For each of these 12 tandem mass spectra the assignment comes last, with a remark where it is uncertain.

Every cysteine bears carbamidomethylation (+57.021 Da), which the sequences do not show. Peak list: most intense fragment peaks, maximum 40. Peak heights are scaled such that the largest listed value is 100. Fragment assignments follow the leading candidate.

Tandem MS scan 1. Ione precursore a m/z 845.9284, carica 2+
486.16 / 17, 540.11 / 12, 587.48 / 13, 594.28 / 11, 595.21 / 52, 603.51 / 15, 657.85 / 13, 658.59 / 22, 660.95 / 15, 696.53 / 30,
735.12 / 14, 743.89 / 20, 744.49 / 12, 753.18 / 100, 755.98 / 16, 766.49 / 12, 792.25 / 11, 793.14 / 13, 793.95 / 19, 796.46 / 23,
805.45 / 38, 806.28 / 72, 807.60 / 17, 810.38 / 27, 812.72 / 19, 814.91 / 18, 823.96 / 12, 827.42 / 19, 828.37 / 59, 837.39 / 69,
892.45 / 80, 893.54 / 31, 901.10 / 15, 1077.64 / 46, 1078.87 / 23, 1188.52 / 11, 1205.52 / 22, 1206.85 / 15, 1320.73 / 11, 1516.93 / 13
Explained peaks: 753.18 [y14++], 892.45 [y8], 1077.64 [y10], 805.45 [y7], 893.54 [y8 13C], 696.53 [y13++], 1205.52 [y11 or b12], 486.16 [y4 or b5], 660.95 [y12++], 603.51 [y11++ or b12++], 587.48 [y5], 1516.93 [b15], 1320.73 [y12], 1188.52 [b12-NH3 or y11-NH3]
Putative peptide: SVLADQGKSFATSSHR
How sure: confident, 99%
Other possibilities: none found
PTMs: none; Bond coverage: 8 of 15; Source protein: Bcl-2-associated transcription factor 1 (Bclaf1, Q8K019); Organism: Mus musculus

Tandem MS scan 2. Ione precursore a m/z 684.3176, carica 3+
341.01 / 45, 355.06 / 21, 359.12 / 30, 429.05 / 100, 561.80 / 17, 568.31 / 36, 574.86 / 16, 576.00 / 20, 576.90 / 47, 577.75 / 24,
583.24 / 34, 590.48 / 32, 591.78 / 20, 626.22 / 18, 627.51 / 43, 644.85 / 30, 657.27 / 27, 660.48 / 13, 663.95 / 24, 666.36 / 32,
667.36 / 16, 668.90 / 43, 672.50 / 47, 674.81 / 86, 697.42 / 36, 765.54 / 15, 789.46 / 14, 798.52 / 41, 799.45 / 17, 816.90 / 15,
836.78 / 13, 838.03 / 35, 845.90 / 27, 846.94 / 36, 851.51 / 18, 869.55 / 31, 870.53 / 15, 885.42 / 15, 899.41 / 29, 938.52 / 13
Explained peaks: 576.90 [y10++], 627.51 [b11++], 798.52 [y7], 697.42 [y6], 846.94 [b15++], 838.03 [b15-H2O++], 869.55 [y8], 359.12 [y3], 899.41 [b8], 657.27 [y11++], 591.78 [b10++], 851.51 [y8-H2O], 799.45 [y7 13C], 870.53 [y8 13C]
Putative peptide: KGSM[Oxidation]TMSCPWATPQLPDK
How sure: tentative, 50%
Other possibilities: KGSMTM[Oxidation]SCPWATPQLPDK (tentative, 40%)
The doubt is over which residue is modified.
Source protein: Monofunctional C1-tetrahydrofolate synthase, mitochondrial (Mthfd1l, Q3V3R1); Organism: Mus musculus

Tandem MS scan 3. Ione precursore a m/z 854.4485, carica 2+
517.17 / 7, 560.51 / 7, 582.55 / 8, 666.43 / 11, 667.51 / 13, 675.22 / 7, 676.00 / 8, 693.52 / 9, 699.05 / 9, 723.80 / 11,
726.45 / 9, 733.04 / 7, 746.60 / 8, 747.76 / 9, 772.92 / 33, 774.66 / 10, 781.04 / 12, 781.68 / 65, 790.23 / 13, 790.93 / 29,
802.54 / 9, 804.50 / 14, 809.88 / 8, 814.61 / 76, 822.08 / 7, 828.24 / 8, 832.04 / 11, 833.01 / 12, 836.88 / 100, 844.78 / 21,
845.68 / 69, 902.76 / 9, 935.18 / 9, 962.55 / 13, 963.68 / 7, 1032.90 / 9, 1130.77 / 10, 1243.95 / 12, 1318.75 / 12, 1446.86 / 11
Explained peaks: 845.68 [p-H2O++], 781.68 [b14++], 790.23 [y14++], 962.55 [b8], 781.04 [y14-H2O++], 1318.75 [b12], 1243.95 [y11], 1446.86 [b13], 1130.77 [y10], 902.76 [y8], 746.60 [y7], 963.68 [b8 13C], 560.51 [b5-H2O]
Putative peptide: ETAYIVERPSTAKDK
How sure: confident, 99%
Other possibilities: none found
PTMs: none; Bond coverage: 8 of 14; Source protein: Bcl-2-associated transcription factor 1 (Bclaf1, Q8K019); Organism: Mus musculus

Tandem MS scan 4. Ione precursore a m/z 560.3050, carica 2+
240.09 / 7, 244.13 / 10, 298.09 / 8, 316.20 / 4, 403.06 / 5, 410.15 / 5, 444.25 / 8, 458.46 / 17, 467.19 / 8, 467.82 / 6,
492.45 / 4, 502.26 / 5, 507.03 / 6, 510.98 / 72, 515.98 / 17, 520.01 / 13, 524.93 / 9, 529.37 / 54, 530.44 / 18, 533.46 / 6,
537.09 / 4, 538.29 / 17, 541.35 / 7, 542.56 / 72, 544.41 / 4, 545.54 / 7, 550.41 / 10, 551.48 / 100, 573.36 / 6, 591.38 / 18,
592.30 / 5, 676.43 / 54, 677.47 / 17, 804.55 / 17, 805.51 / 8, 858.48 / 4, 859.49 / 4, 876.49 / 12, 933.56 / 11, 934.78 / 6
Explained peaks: 551.48 [p-H2O++], 510.98 [y9++], 676.43 [y6], 529.37 [y5], 591.38 [b5], 530.44 [y5 13C], 458.46 [y8-H2O++], 677.47 [y6 13C], 804.55 [y7], 876.49 [b8], 933.56 [y8], 244.13 [y2], 467.19 [y8++], 444.25 [b4], 805.51 [y7 13C], 298.09 [b3-H2O], 573.36 [b5-H2O], 592.30 [b5 13C], 858.48 [b8-H2O], 316.20 [b3]
Putative peptide: VSEKFPTSPK
How sure: confident, 99%
Other possibilities: none found
PTMs: none; Bond coverage: 6 of 9; Source protein: Eukaryotic translation initiation factor 2-alpha kinase 3 (Eif2ak3, Q9Z2B5); Organism: Mus musculus

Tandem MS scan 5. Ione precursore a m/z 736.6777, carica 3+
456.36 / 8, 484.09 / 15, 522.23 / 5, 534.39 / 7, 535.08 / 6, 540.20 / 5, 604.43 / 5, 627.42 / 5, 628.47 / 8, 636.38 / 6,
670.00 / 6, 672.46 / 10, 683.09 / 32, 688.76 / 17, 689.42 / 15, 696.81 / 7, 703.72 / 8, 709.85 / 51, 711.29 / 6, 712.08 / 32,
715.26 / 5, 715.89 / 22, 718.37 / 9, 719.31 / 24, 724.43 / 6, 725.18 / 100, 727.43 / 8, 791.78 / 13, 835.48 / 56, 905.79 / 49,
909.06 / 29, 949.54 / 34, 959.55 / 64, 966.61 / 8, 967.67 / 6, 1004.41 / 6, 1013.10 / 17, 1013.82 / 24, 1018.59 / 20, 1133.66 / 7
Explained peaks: 725.18 [b13-H2O++], 688.76 [y17+++], 484.09 [y8++], 791.78 [y13++], 966.61 [y8], 628.47 [y5], 534.39 [y9++], 724.43 [y6-NH3], 711.29 [y12++], 967.67 [y8 13C], 540.20 [b5]
Putative peptide: GSM[Oxidation]TM[Oxidation]SCPWATPQLPDKLR
How sure: fairly confident, 90%
Other possibilities: none found
PTMs: oxidation on M3 and oxidation on M5; Bond coverage: 7 of 18; Source protein: Monofunctional C1-tetrahydrofolate synthase, mitochondrial (Mthfd1l, Q3V3R1); Organism: Mus musculus

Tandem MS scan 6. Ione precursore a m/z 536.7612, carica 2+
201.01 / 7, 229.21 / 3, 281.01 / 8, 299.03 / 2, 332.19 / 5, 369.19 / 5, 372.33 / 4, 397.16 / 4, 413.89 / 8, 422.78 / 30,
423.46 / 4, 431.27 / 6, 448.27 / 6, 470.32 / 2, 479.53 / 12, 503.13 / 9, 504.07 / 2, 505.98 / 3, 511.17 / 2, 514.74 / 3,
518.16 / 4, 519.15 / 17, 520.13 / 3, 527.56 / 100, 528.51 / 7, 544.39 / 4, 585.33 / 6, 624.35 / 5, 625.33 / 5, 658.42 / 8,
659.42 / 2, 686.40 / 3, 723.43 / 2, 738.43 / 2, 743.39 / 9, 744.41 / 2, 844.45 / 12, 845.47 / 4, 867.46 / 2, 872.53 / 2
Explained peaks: 527.56 [p-H2O++], 422.78 [y7++], 844.45 [y7], 479.53 [y8++], 743.39 [y6], 585.33 [y4], 431.27 [y3-NH3], 448.27 [y3], 625.33 [b6], 369.19 [b4-H2O], 845.47 [y7 13C], 372.33 [y6++], 686.40 [y5], 229.21 [b2], 744.41 [y6 13C]
Putative peptide: DITGTHWSR
How sure: confident, 99%
Other possibilities: none found
PTMs: none; Bond coverage: 6 of 8; Source protein: Leucine-rich repeat flightless-interacting protein 2 (Lrrfip2, A0A0G2JFV5); Organism: Mus musculus

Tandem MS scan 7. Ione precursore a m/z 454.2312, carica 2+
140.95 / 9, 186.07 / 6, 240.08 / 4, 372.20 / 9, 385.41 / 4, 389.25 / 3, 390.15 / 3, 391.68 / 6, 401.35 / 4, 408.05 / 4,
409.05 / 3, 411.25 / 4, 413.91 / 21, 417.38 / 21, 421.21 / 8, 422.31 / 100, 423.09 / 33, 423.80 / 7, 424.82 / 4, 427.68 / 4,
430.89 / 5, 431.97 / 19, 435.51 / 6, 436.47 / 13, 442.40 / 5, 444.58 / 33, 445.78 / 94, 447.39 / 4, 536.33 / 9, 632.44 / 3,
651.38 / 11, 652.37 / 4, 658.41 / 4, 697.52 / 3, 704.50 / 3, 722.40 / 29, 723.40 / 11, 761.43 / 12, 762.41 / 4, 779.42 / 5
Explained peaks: 761.43 [b6], 651.38 [y5], 536.33 [y4], 372.20 [b3], 779.42 [y6], 652.37 [y5 13C], 240.08 [b2-NH3]
Putative peptide: QKDLEM[Oxidation]K
How sure: fairly confident, 85%
Other possibilities: KM[Oxidation]IENEK (doubtful, 10%)
Another sequence also explains some of the peaks.
PTMs: oxidation on M6; Bond coverage: 4 of 6

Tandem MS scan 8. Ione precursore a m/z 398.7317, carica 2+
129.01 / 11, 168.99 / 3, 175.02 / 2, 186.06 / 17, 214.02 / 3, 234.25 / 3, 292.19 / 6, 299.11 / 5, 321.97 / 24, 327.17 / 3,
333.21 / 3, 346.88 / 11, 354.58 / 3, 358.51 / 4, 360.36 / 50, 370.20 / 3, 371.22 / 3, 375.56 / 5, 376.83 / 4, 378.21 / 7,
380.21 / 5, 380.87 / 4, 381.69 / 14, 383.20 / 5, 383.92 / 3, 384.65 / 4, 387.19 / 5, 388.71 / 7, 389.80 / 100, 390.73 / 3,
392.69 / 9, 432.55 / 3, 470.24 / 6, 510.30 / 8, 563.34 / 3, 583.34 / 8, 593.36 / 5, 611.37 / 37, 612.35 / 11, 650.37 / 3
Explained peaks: 389.80 [p-H2O++], 611.37 [y5], 186.06 [b2], 129.01 [y1-H2O], 612.35 [y5 13C], 510.30 [y4], 593.36 [y5-H2O], 234.25 [y2], 650.37 [b6], 168.99 [b2-NH3], 563.34 [b5]
Putative peptide: GKTYISK
How sure: confident, 99%
Other possibilities: none found
PTMs: none; Bond coverage: 4 of 6

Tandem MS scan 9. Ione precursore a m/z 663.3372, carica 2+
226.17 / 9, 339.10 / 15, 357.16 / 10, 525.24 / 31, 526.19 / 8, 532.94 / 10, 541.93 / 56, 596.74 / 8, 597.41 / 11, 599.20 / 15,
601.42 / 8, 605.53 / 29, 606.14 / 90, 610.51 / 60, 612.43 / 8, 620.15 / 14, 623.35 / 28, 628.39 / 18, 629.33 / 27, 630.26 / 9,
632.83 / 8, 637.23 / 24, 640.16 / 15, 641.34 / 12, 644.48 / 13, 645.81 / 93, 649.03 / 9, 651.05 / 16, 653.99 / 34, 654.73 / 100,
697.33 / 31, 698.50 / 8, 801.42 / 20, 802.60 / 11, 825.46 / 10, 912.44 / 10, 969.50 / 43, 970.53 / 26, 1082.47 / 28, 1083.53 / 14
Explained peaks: 654.73 [p-H2O++], 606.14 [y12++], 541.93 [y11++], 969.50 [y10], 697.33 [y7], 525.24 [y5], 1082.47 [y11], 629.33 [b6], 970.53 [y10 13C], 801.42 [b8], 640.16 [y6], 339.10 [b3-H2O], 1083.53 [y11 13C], 802.60 [b8 13C], 532.94 [y11-H2O++], 357.16 [b3], 912.44 [y9], 825.46 [y8], 630.26 [b6 13C], 226.17 [b2-H2O], 698.50 [y7 13C], 526.19 [y5 13C], 596.74 [y12-H2O++], 601.42 [a6]
Putative peptide: DKLGSKGDFSSGK
How sure: confident, 99%
Other possibilities: none found
PTMs: none; Bond coverage: 8 of 12; Source protein: Thyroid hormone receptor-associated protein 3 (Thrap3, Q569Z6); Organism: Mus musculus

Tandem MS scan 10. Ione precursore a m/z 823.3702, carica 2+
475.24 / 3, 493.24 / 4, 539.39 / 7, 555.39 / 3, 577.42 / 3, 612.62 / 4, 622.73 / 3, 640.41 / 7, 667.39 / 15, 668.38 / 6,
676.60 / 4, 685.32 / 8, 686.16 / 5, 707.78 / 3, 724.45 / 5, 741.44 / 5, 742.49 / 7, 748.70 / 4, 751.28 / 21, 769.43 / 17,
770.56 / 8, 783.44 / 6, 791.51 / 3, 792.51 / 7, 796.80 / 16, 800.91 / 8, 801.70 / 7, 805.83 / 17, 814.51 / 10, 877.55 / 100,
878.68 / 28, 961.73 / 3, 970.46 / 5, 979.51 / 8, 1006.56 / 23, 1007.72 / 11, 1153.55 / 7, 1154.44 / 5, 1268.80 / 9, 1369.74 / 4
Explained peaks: 877.55 [y7], 878.68 [y7 13C], 1006.56 [y8], 769.43 [b6], 667.39 [y5], 1007.72 [y8 13C], 814.51 [p-H2O++], 1268.80 [y10], 770.56 [b6 13C], 979.51 [b8], 685.32 [y11++], 1153.55 [y9], 640.41 [b5], 539.39 [y4], 668.38 [y5 13C], 741.44 [a6], 1154.44 [y9 13C], 1369.74 [y11], 493.24 [b4], 475.24 [b4-H2O], 577.42 [y9++]
Putative peptide: YLTDFEPIQCM[Oxidation]GR
How sure: confident, 99%
Other possibilities: none found
PTMs: oxidation on M11; Bond coverage: 7 of 12; Source protein: Eukaryotic translation initiation factor 2-alpha kinase 3 (Eif2ak3, Q9Z2B5); Organism: Mus musculus

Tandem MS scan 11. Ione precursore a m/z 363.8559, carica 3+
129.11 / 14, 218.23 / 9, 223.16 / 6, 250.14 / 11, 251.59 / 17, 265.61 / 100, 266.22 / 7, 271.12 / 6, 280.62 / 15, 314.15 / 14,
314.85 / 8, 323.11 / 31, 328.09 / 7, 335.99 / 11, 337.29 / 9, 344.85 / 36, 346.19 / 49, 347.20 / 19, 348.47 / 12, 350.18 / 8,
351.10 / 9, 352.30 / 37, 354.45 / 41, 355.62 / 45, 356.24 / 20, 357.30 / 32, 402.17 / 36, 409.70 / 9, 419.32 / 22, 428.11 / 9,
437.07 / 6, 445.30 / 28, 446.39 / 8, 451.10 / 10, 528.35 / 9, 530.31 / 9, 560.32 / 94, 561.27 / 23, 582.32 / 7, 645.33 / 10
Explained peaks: 265.61 [b5++], 560.32 [y5], 346.19 [y3], 402.17 [b4], 344.85 [y6++], 323.11 [b6++], 445.30 [y4], 561.27 [y5 13C], 280.62 [y5++], 314.15 [b3-NH3 or b6-H2O++], 129.11 [y1-H2O], 645.33 [b6], 218.23 [y2], 530.31 [b5], 446.39 [y4 13C], 437.07 [b8++], 223.16 [y4++]
Putative peptide: KDSAQDVQAK
How sure: confident, 99%
Other possibilities: none found
PTMs: none; Bond coverage: 5 of 9; Source protein: Protein flightless-1 homolog (Flii, Q9JJ28); Organism: Mus musculus

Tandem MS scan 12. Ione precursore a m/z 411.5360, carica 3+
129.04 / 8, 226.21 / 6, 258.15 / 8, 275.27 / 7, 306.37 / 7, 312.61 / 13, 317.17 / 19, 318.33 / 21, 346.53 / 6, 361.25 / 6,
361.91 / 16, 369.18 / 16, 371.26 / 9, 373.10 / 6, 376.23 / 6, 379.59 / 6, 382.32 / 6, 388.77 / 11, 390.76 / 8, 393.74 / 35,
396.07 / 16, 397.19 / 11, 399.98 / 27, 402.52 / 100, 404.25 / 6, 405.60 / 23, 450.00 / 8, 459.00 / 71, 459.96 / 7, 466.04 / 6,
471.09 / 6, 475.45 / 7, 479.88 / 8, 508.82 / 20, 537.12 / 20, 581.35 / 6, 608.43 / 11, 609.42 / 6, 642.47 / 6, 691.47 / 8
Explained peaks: 459.00 [y8++], 405.60 [p-H2O+++], 537.12 [y10++], 317.17 [b3], 396.07 [b4-H2O], 691.47 [y6], 479.88 [b9++], 258.15 [y2-NH3], 475.45 [y4], 275.27 [y2], 404.25 [y3], 379.59 [b7++]
Putative peptide: CGVPKSEAEQK
How sure: confident, 99%
Other possibilities: none found
PTMs: only the fixed ones; Bond coverage: 6 of 10; Source protein: RNA-binding protein 10 (Rbm10, Q99KG3); Organism: Mus musculus

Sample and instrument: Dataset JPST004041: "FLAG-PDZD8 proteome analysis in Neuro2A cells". The sample comes from Mus musculus. Anti-FLAG immunopurification from whole cell extracts, SDS-PAGE with silver staining, shotgun LC-MS/MS on an LTQ Orbitrap. Protease used: trypsin. Acquired on LTQ Orbitrap. Fragments were measured at unit resolution, so match them within 0.5 m/z.